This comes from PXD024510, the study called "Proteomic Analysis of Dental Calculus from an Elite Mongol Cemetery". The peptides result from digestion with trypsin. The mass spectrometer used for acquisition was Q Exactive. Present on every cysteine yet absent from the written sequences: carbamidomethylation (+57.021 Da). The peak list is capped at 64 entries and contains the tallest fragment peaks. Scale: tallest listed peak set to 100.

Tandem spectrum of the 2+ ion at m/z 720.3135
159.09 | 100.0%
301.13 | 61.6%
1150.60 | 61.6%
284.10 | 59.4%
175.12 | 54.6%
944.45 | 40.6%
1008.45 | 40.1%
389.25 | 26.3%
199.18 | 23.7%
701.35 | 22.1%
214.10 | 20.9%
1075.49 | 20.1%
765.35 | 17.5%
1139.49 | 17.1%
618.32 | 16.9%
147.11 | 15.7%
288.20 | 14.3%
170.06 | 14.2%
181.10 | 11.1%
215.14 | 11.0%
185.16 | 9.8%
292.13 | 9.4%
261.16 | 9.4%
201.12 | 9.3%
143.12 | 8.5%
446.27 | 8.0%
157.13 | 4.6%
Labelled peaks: 159.09 (W immonium), 175.12 (y1), 215.14 (internal TL), 284.10 (b2-NH3), 288.20 (y2), 301.13 (b2), 389.25 (y3), 618.32 (y5), 701.35 (y6-CH4SO), 765.35 (y6), 944.45 (y8-CH4SO), 1008.45 (y8), 1075.49 (y9-CH4SO), 1139.49 (y9)
Leading candidate: WNMGWM[+15.9949]NDTLR
ID confidence: near certain
Other candidates: none
Modifications: oxidation on M6 | Elemental formula: C62H90N18O18S2 | Precursor error: +0.2 ppm | Bond coverage: 7 of 10 | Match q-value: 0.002 | Observed mass: 1438.612 Da